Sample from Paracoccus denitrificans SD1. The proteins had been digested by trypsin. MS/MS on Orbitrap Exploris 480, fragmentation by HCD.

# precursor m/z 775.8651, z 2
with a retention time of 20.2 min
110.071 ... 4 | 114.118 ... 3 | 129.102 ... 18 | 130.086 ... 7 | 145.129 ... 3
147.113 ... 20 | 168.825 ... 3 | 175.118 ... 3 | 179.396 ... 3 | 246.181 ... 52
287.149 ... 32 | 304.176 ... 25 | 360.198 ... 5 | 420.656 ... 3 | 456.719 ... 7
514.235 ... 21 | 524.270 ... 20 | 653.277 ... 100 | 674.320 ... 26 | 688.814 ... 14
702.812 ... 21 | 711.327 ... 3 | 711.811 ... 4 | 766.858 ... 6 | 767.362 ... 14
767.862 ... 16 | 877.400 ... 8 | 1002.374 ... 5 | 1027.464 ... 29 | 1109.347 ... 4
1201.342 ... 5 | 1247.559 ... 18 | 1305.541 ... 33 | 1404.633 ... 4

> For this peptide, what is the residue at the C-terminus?
K = lysine.

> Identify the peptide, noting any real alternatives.
FRPGTDTHDYDVK - 0.99

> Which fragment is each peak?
{"110.071": "immonium H", "129.102": "y(1)-H2O", "130.086": "y(1)-NH3", "147.113": "y(1)", "246.181": "y(2)", "287.149": "b(2)-NH3", "304.176": "b(2)", "456.719": "b(8) 2+", "514.235": "b(9) 2+", "524.270": "y(4)", "653.277": "b(11) 2+", "674.320": "b(6)", "702.812": "b(12) 2+", "766.858": "precursor-H2O 2+", "877.400": "y(7)", "1027.464": "b(9)", "1247.559": "y(11)", "1305.541": "b(11)", "1404.633": "b(12)"}